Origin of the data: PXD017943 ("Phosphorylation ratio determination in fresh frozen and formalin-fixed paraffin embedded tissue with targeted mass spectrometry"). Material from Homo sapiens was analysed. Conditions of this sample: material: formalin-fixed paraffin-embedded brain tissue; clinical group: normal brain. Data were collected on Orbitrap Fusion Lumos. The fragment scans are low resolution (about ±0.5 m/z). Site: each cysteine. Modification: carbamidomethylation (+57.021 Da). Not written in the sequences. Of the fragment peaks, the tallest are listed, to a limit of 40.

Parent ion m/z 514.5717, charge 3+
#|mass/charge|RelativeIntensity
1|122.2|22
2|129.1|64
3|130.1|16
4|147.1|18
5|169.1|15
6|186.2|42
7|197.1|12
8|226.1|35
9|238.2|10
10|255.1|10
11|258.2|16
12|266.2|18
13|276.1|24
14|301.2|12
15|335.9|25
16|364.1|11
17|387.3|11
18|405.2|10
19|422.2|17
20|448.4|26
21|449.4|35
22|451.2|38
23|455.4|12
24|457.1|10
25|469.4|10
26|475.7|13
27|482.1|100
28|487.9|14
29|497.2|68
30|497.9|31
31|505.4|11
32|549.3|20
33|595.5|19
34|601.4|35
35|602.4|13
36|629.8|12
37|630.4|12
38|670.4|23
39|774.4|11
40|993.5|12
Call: GKS(ph)PVPKS(ph)PVEEK (confidence 99%)
Intensity explained: 69% | Species: Homo sapiens | Residues whose order the peaks leave open: G1-K2, P4-V5, P6-K7, P9-V10
What each peak is: y1 (147.1), y2 (276.1), y3 (405.2), y5 (601.4), y5 2+ (301.2), y8 (993.5), y8 2+ (497.2), y10 2+ (595.5), b2 (186.2), b5 (549.3), b7 (774.4), y1-H2O (129.1), y2-H2O (258.2), y3-H2O (387.3), y6-H3PO4 2+ (335.9), y8-H3PO4 2+ (448.4), y11-H3PO4 2+ (629.8), b3-H3PO4 (255.1), b5-H3PO4 (451.2), a4 or b8-H3PO4 2+ (422.2), y6-H3PO4 or y11-NH3 2+ (670.4), precursor-H3PO4 3+ (482.1), y5 M+1 (602.4)